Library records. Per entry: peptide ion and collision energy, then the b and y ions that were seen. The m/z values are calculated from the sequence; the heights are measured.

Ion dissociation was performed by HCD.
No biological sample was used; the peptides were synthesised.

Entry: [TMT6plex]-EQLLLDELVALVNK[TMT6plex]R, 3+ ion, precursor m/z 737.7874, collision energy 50
> 175.119 230 y1
> 359.213 500 b1
> 373.248 10 y4 2+
> 465.308 10 y6 2+
> 487.271 1000 b2
> 532.377 30 y2
> 600.355 770 b3
> 646.420 40 y3
> 713.440 490 b4
> 745.488 50 y4
> 826.524 110 b5
> 858.572 40 y5
> 929.609 80 y6
> 941.551 350 b6
> 1028.678 50 y7
> 1070.593 130 b7
> 1141.762 30 y8
> 1183.677 20 b8
> 1270.804 20 y9
> 1385.831 20 y10

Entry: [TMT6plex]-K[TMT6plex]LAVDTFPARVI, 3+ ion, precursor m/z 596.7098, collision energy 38
> 132.102 30 y1
> 231.170 60 y2
> 278.184 40 y5 2+
> 294.218 220 b1 2+
> 350.760 310 b2 2+
> 386.278 640 b3 2+
> 387.271 30 y3
> 435.812 180 b4 2+
> 458.309 30 y4
> 493.326 1000 b5 2+
> 543.850 440 b6 2+
> 555.361 290 y5
> 587.428 40 b1
> 617.384 360 b7 2+
> 665.910 20 b8 2+
> 701.429 60 b9 2+
> 702.430 100 y6
> 803.477 350 y7
> 918.504 100 y8
> 985.645 20 b5
> 1017.573 70 y9
> 1086.692 20 b6
> 1088.610 60 y10
> 1201.694 40 y11
> 1233.761 20 b7

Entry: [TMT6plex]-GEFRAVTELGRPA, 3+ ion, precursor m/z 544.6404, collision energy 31
> 187.108 290 y2
> 360.206 190 b4 2+
> 400.230 60 y4
> 416.234 500 b2
> 513.314 210 y5
> 560.303 260 b8 2+
> 563.303 40 b3
> 608.844 1000 y11 2+
> 616.845 110 b9 2+
> 642.357 140 y6
> 645.356 110 b10 2+
> 723.407 40 b11 2+
> 743.405 200 y7
> 842.473 40 y8
> 913.510 100 y9

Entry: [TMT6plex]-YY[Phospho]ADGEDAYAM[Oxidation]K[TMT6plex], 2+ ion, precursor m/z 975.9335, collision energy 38
> 376.276 880 y1
> 393.234 770 b1
> 523.311 80 y2
> 594.348 110 y3
> 636.263 410 b2
> 707.300 190 b3
> 757.412 50 y4
> 822.327 1000 b4
> 828.449 130 y5
> 879.349 70 b5
> 943.476 110 y6
> 1008.391 200 b6
> 1123.418 690 b7
> 1129.540 80 y8
> 1194.455 260 b8
> 1357.519 220 b9
> 1428.556 140 b10

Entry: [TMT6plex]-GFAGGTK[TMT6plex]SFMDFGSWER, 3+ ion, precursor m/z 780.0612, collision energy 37
> 175.119 517 y1
> 287.192 138 b1
> 434.260 172 b2
> 490.241 34 y3
> 505.297 103 b3
> 539.326 138 b7 2+
> 582.843 138 b8 2+
> 619.340 69 b5
> 634.294 69 y5
> 656.377 138 b9 2+
> 721.897 103 b10 2+
> 779.410 1000 b11 2+
> 781.363 828 y6
> 809.898 34 y11 2+
> 852.945 69 b12 2+
> 860.422 34 y12 2+
> 881.455 103 b13 2+
> 888.932 103 y13 2+
> 896.390 69 y7
> 917.443 103 y14 2+
> 924.971 138 b14 2+
> 952.962 69 y15 2+
> 1026.496 34 y16 2+
> 1082.532 138 b16 2+
> 1261.531 69 y10

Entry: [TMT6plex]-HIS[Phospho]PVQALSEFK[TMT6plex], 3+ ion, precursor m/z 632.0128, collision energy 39
> 324.159 110 b3 2+
> 367.229 470 b1
> 376.276 1000 y1
> 422.220 230 b5 2+
> 480.313 280 b2
> 486.249 460 b6 2+
> 521.768 160 b7 2+
> 523.344 930 y2
> 575.837 140 y8 2+
> 652.387 370 y3
> 739.419 920 y4
> 843.433 220 b5
> 852.503 260 y5
> 923.540 200 y6
> 971.491 40 b6
> 1051.599 70 y7

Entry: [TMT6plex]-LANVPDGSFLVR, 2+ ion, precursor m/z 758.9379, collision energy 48
> 175.119 740 y1
> 274.187 80 y2
> 343.254 640 b1
> 387.271 50 y3
> 414.291 560 b2
> 528.334 1000 b3
> 534.340 50 y4
> 621.372 10 y5
> 627.403 430 b4
> 678.393 610 y6
> 793.420 20 y7
> 839.482 60 b6
> 890.473 80 y8
> 896.504 30 b7
> 983.536 50 b8
> 989.541 30 y9
> 1103.584 20 y10
> 1174.621 20 y11

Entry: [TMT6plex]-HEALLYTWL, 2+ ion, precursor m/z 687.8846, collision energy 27
> 132.102 19 y1
> 318.181 906 y2
> 340.700 170 b4 2+
> 367.229 19 b1
> 397.242 604 b5 2+
> 419.229 245 y3
> 478.774 547 b6 2+
> 496.272 57 b2
> 529.298 887 b7 2+
> 567.309 132 b3
> 582.292 76 y4
> 622.337 132 b8 2+
> 680.393 490 b4
> 793.477 868 b5
> 956.540 736 b6
> 1057.588 1000 b7

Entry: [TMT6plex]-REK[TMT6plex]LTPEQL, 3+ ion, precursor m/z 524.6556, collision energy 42
> 132.102 400 y1
> 193.639 60 b1 2+
> 260.160 100 y2
> 386.271 120 b1
> 436.790 160 b3 2+
> 486.256 70 y4
> 493.332 200 b4 2+
> 515.314 110 b2
> 543.855 340 b5 2+
> 592.382 90 b6 2+
> 656.903 1000 b7 2+
> 720.932 120 b8 2+